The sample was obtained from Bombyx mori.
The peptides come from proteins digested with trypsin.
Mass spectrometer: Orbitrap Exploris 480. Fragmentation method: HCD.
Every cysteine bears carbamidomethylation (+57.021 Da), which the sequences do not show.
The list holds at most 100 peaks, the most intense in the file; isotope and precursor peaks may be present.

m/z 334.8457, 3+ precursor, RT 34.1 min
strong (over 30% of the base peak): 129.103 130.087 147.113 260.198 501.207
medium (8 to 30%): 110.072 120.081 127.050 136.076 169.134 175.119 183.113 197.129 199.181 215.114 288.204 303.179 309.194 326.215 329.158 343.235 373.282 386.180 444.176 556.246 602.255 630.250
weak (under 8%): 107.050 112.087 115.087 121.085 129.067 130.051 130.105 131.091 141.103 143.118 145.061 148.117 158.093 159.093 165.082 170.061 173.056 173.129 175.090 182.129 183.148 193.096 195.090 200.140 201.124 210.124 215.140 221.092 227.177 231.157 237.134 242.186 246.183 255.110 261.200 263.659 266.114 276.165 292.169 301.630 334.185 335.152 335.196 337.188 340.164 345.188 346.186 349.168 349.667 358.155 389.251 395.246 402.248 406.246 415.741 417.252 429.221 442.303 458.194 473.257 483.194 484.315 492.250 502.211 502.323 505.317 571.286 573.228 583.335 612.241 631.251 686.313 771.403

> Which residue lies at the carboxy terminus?
The residue is lysine (K).

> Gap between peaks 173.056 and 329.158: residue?
Gap: 156.102 | Match: arginine (R) | Residue mass: 156.101

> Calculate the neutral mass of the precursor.
In daltons, 1001.515, from (m/z − 1.00728) × 3.

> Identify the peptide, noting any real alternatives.
GDRGDELLK
ID confidence: very high
Lower-ranked matches: nothing close

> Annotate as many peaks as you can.
147.11 (y1), 129.10 (y1-H2O), 130.09 (y1-NH3), 260.20 (y2), 501.21 (b5), 630.25 (b6), 329.16 (b3), 373.28 (y3), 602.26 (a6), 386.18 (b4), 484.32 (y4-H2O), 148.12 (y1 M+1), 502.21 (b5 M+1), 631.25 (b6 M+1), 242.19 (y2-H2O), 112.09 (imm R-NH3), 145.06 (a2), 483.19 (b5-H2O), 473.26 (y8^2), 173.06 (b2), 261.20 (y2 M+1), 130.11 (y1-H2O M+1), 415.74 (y7^2), 131.09 (y1-NH3 M+1), 502.32 (y4), 612.24 (b6-H2O), 165.08 (b3^2)

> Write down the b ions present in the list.
b2, b3, b4, b5 and b6.

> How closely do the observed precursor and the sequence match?
Computed m/z 334.8453, giving +1.1 ppm error.